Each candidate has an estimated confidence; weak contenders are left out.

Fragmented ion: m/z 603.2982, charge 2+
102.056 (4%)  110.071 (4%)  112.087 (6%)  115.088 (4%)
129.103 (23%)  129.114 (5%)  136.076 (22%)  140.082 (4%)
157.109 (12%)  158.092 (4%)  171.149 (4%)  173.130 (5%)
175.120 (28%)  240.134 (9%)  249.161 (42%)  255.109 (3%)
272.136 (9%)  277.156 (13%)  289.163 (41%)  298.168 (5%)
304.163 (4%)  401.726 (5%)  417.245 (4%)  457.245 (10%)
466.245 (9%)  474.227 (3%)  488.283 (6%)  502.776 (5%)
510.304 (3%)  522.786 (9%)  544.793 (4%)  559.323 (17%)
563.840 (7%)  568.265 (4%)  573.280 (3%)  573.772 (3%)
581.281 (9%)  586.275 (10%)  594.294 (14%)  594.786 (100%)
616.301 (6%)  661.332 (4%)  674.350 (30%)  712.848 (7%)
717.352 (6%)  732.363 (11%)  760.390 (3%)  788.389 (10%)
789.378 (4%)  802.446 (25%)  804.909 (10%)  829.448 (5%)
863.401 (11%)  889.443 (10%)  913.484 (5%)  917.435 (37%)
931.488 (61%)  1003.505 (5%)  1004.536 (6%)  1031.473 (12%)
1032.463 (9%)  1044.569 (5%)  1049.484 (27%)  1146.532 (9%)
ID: RWMAATAENR
Chance of being right: 99%
Not ruled out: nothing close
PTMs: none; Molecular formula: C50H80N18O15S; Theoretical neutral mass: 1204.5771 Da; Precursor mass error: +3.9 ppm; Intensity explained: 45%; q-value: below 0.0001; Protein: Peptidase M42, domain 2 (DEACI_2553, A0A8S0VXG9); Position in protein: 267-276; Measured neutral mass: 1204.582 Da; Order taken from the database: none
Fragment matches:
102.056 (4%)[imm(E)]  110.071 (4%)[unknown]  112.087 (6%)[imm(R-NH3)]  115.088 (4%)[unknown]
129.103 (23%)[unknown]  129.114 (5%)[a1+]  136.076 (22%)[unknown]  140.082 (4%)[unknown]
157.109 (12%)[y1-H2O+]  158.092 (4%)[y1-NH3+]  171.149 (4%)[unknown]  173.130 (5%)[unknown]
175.120 (28%)[y1+]  240.134 (9%)[unknown]  249.161 (42%)[unknown]  255.109 (3%)[unknown]
272.136 (9%)[y2-NH3+]  277.156 (13%)[unknown]  289.163 (41%)[y2+]  298.168 (5%)[unknown]
304.163 (4%)[unknown]  401.726 (5%)[unknown]  417.245 (4%)[unknown]  457.245 (10%)[unknown]
466.245 (9%)[unknown]  474.227 (3%)[b3+]  488.283 (6%)[unknown]  502.776 (5%)[unknown]
510.304 (3%)[unknown]  522.786 (9%)[unknown]  544.793 (4%)[unknown]  559.323 (17%)[unknown]
563.840 (7%)[unknown]  568.265 (4%)[unknown]  573.280 (3%)[unknown]  573.772 (3%)[unknown]
581.281 (9%)[unknown]  586.275 (10%)[unknown]  594.294 (14%)[parent-H2O++]  594.786 (100%)[parent-NH3++]
616.301 (6%)[b5+]  661.332 (4%)[y6+]  674.350 (30%)[unknown]  712.848 (7%)[unknown]
717.352 (6%)[b6+]  732.363 (11%)[y7+]  760.390 (3%)[a7+]  788.389 (10%)[b7+]
789.378 (4%)[unknown]  802.446 (25%)[unknown]  804.909 (10%)[unknown]  829.448 (5%)[unknown]
863.401 (11%)[y8+]  889.443 (10%)[unknown]  913.484 (5%)[unknown]  917.435 (37%)[b8+]
931.488 (61%)[unknown]  1003.505 (5%)[unknown]  1004.536 (6%)[unknown]  1031.473 (12%)[b9+]
1032.463 (9%)[y9-NH3+]  1044.569 (5%)[unknown]  1049.484 (27%)[y9+]  1146.532 (9%)[unknown]

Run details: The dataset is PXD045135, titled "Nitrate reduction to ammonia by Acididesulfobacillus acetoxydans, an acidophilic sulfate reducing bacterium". The biological source of the sample is Acididesulfobacillus acetoxydans. Recorded for this sample: strain: DSM 29876; material: cells; medium: anoxic basal medium with glycerol and yeast extract; time: mid-exponential phase; treatment: sulfate as electron acceptor (20 mM sulfate). Proteins were proteolysed with trypsin. Mass spectrometer Orbitrap Exploris 480, fragmentation HCD.